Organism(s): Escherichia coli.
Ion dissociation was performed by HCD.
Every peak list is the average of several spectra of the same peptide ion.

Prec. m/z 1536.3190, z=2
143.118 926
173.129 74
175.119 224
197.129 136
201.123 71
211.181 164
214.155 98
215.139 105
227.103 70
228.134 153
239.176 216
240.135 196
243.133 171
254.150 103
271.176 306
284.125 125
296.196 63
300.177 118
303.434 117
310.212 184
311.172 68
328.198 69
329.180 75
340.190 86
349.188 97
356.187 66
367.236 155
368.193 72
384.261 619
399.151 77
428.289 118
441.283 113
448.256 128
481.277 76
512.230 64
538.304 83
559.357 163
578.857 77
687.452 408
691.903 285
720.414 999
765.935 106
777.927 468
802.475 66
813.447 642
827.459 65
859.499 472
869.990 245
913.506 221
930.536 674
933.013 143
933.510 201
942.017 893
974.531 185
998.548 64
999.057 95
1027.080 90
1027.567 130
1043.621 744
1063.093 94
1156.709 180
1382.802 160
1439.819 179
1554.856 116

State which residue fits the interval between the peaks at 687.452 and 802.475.
The separation is 115.023, consistent with aspartate (D) at residue mass 115.027.

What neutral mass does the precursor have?
3070.623 Da, from (m/z − 1.00728) × 2.

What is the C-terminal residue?
That is arginine (R).

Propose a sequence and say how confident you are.
FVSQC[Carbamidomethyl]RGIAGIGSLADGPEILAGDKGTLIR, probability 99%

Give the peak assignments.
{"175.12": "y1", "559.36": "y5", "687.45": "y6", "802.48": "y7", "859.50": "y8", "930.54": "y9", "1043.62": "y10", "1156.71": "y11", "1382.80": "y13", "1439.82": "y14", "1554.86": "y15", "777.93": "y15^2", "813.45": "y16^2", "869.99": "y17^2", "913.51": "y18^2", "942.02": "y19^2", "271.18": "y2-NH3", "384.26": "y3-NH3", "933.01": "y19-H2O^2", "933.51": "y19-NH3^2", "173.13": "int. SL-CO", "197.13": "int. TL-H2O", "201.12": "int. SL", "215.14": "int. TL", "227.10": "int. PE", "228.13": "int. GIG", "243.13": "int. EI", "284.13": "int. GPE", "329.18": "int. GSLA", "340.19": "int. PEI", "399.15": "int. DGPE"}